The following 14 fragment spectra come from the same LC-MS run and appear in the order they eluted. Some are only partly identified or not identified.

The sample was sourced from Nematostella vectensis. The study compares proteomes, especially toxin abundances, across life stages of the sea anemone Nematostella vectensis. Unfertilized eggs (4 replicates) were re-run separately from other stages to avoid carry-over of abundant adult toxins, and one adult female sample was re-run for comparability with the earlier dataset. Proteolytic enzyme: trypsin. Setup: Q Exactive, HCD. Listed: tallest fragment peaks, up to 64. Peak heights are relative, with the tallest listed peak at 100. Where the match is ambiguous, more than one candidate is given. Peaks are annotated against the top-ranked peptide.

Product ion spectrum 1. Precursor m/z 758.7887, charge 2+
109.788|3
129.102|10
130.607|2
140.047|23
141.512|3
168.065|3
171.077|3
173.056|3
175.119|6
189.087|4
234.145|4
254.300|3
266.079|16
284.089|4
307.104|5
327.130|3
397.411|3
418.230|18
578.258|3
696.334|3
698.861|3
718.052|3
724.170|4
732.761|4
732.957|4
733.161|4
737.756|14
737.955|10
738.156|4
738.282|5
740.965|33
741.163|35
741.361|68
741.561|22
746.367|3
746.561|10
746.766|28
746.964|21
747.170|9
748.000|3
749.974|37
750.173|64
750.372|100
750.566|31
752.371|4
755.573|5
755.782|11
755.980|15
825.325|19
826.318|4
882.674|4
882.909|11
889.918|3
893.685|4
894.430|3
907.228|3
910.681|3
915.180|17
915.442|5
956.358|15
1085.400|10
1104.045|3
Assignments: y1-18 = 129.10, a2 = 189.09, y2 = 234.15, y4 = 418.23, y5 = 578.26, y6 = 738.28, y7 = 825.33, y8 = 956.36, y9 = 1085.40
First choice: TDGGTEMSC(cam)C(cam)PSSK, probable

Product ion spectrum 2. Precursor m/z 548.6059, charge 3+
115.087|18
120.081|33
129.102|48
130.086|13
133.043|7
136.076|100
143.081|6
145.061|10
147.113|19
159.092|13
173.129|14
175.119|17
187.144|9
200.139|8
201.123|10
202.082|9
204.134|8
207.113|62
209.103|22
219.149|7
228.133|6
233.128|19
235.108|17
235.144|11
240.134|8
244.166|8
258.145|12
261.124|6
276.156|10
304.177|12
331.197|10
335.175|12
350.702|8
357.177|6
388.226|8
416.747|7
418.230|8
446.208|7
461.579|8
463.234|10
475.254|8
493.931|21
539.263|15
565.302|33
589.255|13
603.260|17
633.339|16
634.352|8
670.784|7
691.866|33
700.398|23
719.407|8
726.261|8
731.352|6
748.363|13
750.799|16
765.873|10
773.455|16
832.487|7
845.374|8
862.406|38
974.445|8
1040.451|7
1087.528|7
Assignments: y1-18 = 129.10, y1-17 = 130.09, y1 = 147.11, a2 = 173.13, b2 = 201.12, y2-18 = 258.15, y2 = 276.16, y6-18^2+ = 357.18, y5 = 603.26, y6 = 731.35, y13^2+ = 765.87, y8 = 974.45, y9 = 1087.53
First choice: LSNLEINEKPDDEK, probable

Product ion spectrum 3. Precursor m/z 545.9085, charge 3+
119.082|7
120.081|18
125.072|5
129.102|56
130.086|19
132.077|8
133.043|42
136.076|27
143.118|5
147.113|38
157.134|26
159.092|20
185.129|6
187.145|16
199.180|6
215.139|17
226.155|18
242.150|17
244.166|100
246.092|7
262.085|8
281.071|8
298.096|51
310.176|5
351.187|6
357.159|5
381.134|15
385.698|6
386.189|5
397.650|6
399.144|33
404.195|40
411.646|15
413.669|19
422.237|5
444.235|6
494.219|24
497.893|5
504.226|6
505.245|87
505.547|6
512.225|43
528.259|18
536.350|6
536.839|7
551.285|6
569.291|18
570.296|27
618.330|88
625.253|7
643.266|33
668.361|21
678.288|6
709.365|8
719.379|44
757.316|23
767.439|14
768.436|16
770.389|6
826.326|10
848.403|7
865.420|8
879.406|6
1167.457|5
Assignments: y1-18 = 129.10, y1-17 = 130.09, a1 = 133.04, y1 = 147.11, internal TI-28 = 187.15, internal TI = 215.14, y2-18 = 226.16, y2 = 244.17, internal MN = 246.09, internal C(cam)T = 262.09, b2 = 298.10, y6-18^2+ = 351.19, b3-18 = 381.13, b3 = 399.14, y3 = 404.20, b4-18 = 494.22, y4 = 505.25, b4 = 512.23, y5 = 618.33, b5-18 = 625.25, b5 = 643.27, y6 = 719.38, b6 = 757.32, y7 = 879.41
First choice: C(cam)HTIMNC(cam)TLTC(cam)PK, secure

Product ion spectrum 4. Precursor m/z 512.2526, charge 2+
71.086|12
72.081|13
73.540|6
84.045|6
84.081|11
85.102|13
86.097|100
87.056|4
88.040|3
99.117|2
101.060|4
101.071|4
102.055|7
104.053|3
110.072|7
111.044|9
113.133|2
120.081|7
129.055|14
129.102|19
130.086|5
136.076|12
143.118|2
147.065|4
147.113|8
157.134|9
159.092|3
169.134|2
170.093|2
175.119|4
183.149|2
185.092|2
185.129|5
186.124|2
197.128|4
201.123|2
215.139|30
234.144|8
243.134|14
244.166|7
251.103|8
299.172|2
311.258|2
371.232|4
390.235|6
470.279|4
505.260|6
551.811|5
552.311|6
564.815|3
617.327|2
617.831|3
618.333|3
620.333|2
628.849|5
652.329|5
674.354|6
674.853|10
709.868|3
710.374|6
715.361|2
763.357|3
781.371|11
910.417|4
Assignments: V immonium = 72.08, E-18 immonium = 84.05, K-17 immonium = 84.08, L/I immonium = 86.10, D immonium = 88.04, E immonium = 102.06, F immonium = 120.08, y1-18 = 129.10, y1-17 = 130.09, y1 = 147.11, a2 = 215.14, y2 = 234.14, b2 = 243.13, y4 = 390.24, y5 = 505.26, y6 = 652.33, y7-18 = 763.36, y7 = 781.37, y8 = 910.42
First choice: LEEFDGVSK, secure

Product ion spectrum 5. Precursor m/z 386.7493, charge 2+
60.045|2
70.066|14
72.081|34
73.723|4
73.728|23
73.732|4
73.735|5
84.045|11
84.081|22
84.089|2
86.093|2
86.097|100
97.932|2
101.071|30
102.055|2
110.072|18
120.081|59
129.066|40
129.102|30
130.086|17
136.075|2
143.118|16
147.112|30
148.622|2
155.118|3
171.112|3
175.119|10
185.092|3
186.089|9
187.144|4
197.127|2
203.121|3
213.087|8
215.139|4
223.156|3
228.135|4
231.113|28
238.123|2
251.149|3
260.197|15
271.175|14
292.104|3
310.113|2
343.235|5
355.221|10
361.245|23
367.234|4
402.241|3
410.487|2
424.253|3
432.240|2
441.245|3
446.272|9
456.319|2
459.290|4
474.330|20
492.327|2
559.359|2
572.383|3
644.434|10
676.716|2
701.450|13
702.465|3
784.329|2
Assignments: K-17 immonium = 84.08, L/I immonium = 86.10, a2 = 101.07, b2 = 129.07, y1-18 = 129.10, y1-17 = 130.09, internal GI-28 = 143.12, y1 = 147.11, internal GI = 171.11, b3 = 186.09, internal IT-28 = 187.14, internal IT-18 = 197.13, internal IT = 215.14, internal GGI = 228.14, y2 = 260.20, y3-18 = 343.24, y3 = 361.25, y4-18 = 456.32, y4 = 474.33, y6 = 644.43, y7 = 701.45
First choice: AGGIITLK, secure

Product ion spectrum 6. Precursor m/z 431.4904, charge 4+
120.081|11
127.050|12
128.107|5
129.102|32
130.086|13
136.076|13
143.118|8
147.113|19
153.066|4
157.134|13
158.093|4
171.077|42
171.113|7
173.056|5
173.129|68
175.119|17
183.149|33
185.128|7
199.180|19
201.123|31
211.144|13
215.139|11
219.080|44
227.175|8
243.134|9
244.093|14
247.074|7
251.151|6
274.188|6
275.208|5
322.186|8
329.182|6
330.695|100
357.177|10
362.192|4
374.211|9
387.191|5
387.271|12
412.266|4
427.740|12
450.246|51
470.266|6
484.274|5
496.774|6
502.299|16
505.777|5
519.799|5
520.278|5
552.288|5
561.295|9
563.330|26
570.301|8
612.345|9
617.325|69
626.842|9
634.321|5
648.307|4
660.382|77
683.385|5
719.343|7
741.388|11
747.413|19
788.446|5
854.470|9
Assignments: y1-18 = 129.10, y1-17 = 130.09, a2 = 143.12, y1 = 147.11, b2 = 171.11, y2 = 275.21, y6-18^2+ = 362.19, b4 = 387.19, y3 = 412.27, y7^2+ = 427.74, y9^2+ = 519.80, y5 = 612.35, y6 = 741.39, y7 = 854.47
First choice: VASELNAAILEAEHKK, secure

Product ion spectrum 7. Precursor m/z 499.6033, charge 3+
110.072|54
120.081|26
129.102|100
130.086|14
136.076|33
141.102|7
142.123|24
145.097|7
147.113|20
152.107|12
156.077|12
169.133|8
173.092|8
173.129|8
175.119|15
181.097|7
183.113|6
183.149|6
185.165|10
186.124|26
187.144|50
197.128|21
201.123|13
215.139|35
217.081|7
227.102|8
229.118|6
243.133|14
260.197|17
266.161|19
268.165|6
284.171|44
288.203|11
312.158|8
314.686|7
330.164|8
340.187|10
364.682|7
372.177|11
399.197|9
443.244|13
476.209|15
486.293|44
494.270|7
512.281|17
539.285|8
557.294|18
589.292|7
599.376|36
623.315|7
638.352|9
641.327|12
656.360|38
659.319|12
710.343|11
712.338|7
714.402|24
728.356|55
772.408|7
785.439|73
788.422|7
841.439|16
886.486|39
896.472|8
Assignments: H immonium = 110.07, y1-18 = 129.10, y1-17 = 130.09, b3-18^2+ = 141.10, y1 = 147.11, b2 = 186.12, y2-18 = 266.16, y2 = 284.17, y5-18^2+ = 312.16, internal LSE = 330.16, y6^2+ = 364.68, internal IEE = 372.18, y3 = 399.20, y4-18 = 494.27, y4 = 512.28, b5-18 = 539.29, b5 = 557.29, y5-18 = 623.32, b6-18 = 638.35, y5 = 641.33, b6 = 656.36, y6-18 = 710.34, y6 = 728.36, y7 = 841.44
First choice: GKIEEVLSELDHK, secure
Probable second peptide in the scan: LTADLPELK, charge 2, m/z 500.29; its peaks: b2 = 215.14, y2 = 260.20, y4 = 486.29, y5 = 599.38, y6 = 714.40, y7 = 785.44, y8 = 886.49

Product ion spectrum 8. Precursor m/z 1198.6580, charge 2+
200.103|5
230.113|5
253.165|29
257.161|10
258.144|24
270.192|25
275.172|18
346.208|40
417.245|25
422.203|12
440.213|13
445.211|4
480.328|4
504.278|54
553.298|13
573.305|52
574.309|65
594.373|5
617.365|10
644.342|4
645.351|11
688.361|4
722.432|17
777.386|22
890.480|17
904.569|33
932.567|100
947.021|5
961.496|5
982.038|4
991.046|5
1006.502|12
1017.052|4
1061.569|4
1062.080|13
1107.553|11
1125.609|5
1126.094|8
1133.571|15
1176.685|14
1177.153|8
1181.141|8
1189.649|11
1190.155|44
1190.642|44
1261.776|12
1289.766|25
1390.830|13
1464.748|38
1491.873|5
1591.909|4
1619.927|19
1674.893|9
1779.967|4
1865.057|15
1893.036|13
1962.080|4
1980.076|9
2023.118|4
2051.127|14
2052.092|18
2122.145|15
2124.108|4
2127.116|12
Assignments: internal AQ = 200.10, internal TQ = 230.11, b2-17 = 253.17, y2-18 = 257.16, y2-17 = 258.14, b2 = 270.19, y2 = 275.17, y3 = 346.21, y4 = 417.25, b4 = 480.33, y5 = 504.28, b5 = 594.37, y6 = 617.37, b6 = 722.43, y7 = 777.39, b15^2+ = 890.48, a8 = 904.57, b8 = 932.57, b16^2+ = 947.02, b17-17^2+ = 982.04, y9 = 1006.50, b18-18^2+ = 1017.05, b19^2+ = 1061.57, y10 = 1107.55, b20^2+ = 1125.61, b10 = 1176.69, p-18^2+ = 1189.65, p-17^2+ = 1190.16, a11 = 1261.78, b11 = 1289.77, b12 = 1390.83, y13 = 1464.75, b13 = 1491.87, b14 = 1619.93, y15 = 1674.89, b15 = 1779.97, a16 = 1865.06, b16 = 1893.04, b17-18 = 1962.08, b17 = 1980.08, a18 = 2023.12, b18 = 2051.13, b19 = 2122.15, y19 = 2127.12
First choice: LRPLNQPIPFLTTQC(cam)ISAAQK, secure

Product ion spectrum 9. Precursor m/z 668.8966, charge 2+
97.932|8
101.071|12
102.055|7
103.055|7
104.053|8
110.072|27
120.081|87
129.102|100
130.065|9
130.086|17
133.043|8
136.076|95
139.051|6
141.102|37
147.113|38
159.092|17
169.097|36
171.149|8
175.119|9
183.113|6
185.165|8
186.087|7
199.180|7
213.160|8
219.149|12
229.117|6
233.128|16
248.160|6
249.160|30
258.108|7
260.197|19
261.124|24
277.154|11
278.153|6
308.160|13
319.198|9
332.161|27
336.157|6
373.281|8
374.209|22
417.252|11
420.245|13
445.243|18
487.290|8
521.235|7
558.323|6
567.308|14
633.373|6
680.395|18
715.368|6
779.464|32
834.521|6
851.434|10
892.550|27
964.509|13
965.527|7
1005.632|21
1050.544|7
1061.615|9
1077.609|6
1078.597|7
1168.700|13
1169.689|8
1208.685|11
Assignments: E immonium = 102.06, F immonium = 120.08, y1-18 = 129.10, y1-17 = 130.09, y1 = 147.11, y2 = 260.20, y3 = 373.28, b7 = 851.43, b8 = 964.51, y9 = 1061.62, b9 = 1077.61, y10 = 1208.69
First choice: KFDEFLALLLK, secure

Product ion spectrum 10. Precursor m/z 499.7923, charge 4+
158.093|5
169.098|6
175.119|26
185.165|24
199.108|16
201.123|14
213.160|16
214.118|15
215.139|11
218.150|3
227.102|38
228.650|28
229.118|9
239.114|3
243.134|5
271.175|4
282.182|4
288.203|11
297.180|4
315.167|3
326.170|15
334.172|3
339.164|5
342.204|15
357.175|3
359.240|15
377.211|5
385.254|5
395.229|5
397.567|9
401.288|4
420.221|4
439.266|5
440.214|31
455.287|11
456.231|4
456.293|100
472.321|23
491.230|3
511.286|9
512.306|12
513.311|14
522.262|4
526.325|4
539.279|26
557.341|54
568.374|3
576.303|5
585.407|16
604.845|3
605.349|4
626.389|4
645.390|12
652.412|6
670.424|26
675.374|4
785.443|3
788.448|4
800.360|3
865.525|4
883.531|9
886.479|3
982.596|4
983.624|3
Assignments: y1-17 = 158.09, internal PA = 169.10, y1 = 175.12, a2 = 185.17, internal TP = 199.11, internal VE-28 = 201.12, b2 = 213.16, internal VN = 214.12, internal LT = 215.14, internal PE = 227.10, y4^2+ = 228.65, internal VE = 229.12, internal EL = 243.13, y2-17 = 271.18, internal PAL = 282.18, y2 = 288.20, internal PEV = 326.17, b3 = 342.20, y3 = 359.24, y7^2+ = 385.25, y4-17 = 439.27, internal PEVN = 440.21, b4 = 455.29, y4 = 456.29, internal PEVNV = 539.28, y5 = 557.34, b5 = 568.37, y11^2+ = 604.85, y11^2+ M+1 = 605.35, y6-18 = 652.41, y6 = 670.42, b7 = 788.45, y8-18 = 865.53, y8 = 883.53, y9 = 982.60
First choice: LVELLGYPEVNVLTPALR, secure

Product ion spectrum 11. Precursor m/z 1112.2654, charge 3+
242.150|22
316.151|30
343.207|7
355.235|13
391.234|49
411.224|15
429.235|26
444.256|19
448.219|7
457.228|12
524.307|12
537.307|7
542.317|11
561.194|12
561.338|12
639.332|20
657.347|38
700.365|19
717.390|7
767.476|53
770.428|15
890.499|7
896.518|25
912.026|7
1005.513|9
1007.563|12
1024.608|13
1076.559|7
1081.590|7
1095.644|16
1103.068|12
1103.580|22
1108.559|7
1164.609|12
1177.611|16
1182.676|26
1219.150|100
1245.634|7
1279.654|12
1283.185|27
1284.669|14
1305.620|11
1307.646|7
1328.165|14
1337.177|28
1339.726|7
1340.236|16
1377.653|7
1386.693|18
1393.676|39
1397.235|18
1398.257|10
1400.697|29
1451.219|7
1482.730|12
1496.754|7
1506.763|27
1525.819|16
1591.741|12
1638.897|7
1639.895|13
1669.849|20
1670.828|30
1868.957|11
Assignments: b3 = 316.15, y3 = 343.21, b4-18 = 411.22, b4 = 429.24, y4 = 444.26, internal DLLD = 457.23, b5-18 = 524.31, b5 = 542.32, b6-18 = 639.33, b6 = 657.35, y7 = 767.48, b7 = 770.43, y8 = 896.52, y17^2+ = 912.03, y9 = 1024.61, y20^2+ = 1076.56, y10 = 1095.64, y11 = 1182.68, y23^2+ = 1219.15, y24^2+ = 1283.19, b24^2+ = 1284.67, y25^2+ = 1339.73, y25^2+ M+1 = 1340.24, y26^2+ = 1397.24, y14 = 1525.82, y15 = 1638.90, y15 M+1 = 1639.90
First choice: SIDLLDLKPSTDVDAILDDISAKEPLITPAR, probable
Probable second peptide in the scan: QIIAQYLSETADSLEGLPFK, charge 2, m/z 1112.08; its peaks: b2 = 242.15, b3 = 355.24, y3 = 391.23, y5 = 561.34, b6 = 717.39, y8 = 890.50, y11 = 1177.61, y13 = 1393.68, y14 = 1506.76

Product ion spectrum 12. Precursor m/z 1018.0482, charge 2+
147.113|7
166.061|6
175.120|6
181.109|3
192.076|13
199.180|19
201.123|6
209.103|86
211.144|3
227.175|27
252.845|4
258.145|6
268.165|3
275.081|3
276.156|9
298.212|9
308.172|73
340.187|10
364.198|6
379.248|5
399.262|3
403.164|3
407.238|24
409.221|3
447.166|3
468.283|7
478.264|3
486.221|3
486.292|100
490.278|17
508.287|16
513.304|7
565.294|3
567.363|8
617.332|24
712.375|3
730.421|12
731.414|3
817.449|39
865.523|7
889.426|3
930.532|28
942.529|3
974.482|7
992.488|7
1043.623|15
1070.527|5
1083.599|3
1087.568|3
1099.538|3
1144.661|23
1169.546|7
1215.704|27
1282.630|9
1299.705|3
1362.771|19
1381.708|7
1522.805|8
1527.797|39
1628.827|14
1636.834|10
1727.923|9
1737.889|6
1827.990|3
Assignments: y1 = 147.11, a2 = 199.18, internal IS = 201.12, internal PL = 211.14, b2 = 227.18, y2-18 = 258.15, internal NC(cam) = 275.08, y2 = 276.16, b3 = 298.21, internal PLE = 340.19, b4 = 399.26, internal ATNC(cam) = 447.17, y4-18 = 468.28, y4 = 486.29, b5 = 513.30, y5 = 617.33, y6 = 730.42, y7 = 817.45, y8 = 930.53, b9-18 = 974.48, b9 = 992.49, y9 = 1043.62, b10-18 = 1087.57, y10 = 1144.66, y11 = 1215.70, y12 = 1362.77, y13 = 1522.81, y14 = 1636.83, y15 = 1737.89
First choice: LLATNC(cam)FATLISLMPLEK, secure

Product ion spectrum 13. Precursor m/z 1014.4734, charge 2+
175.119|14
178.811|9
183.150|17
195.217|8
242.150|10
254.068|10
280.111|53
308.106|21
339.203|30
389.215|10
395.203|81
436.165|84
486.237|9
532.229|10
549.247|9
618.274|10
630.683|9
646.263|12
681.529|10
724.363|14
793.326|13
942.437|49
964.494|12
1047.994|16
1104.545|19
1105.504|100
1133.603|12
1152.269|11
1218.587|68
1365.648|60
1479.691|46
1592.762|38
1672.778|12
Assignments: y1 = 175.12, internal QL = 242.15, a2 = 280.11, b2 = 308.11, internal FQL = 389.22, y3 = 395.20, b3 = 436.17, b4-17 = 532.23, b4 = 549.25, b5-17 = 646.26, y6 = 724.36, b6-17 = 793.33, y8 = 942.44, y9 = 1105.50, y10 = 1218.59, y11 = 1365.65, y12 = 1479.69, y13 = 1592.76
First choice: C(cam)FQLNFIYSMLTDGYR, secure

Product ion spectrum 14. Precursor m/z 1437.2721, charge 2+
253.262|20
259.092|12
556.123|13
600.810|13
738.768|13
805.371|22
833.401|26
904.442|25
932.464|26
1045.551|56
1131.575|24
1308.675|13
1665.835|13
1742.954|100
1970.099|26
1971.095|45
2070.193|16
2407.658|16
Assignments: internal EE = 259.09, b7 = 805.37, y8 = 833.40, b8 = 904.44, y9 = 932.46, y10 = 1045.55, b10 = 1131.58, y16 = 1742.95, y18 = 1970.10, y18 M+1 = 1971.10
First choice: YLEEAAQVNLPQFLLVLVNELADGSK, uncertain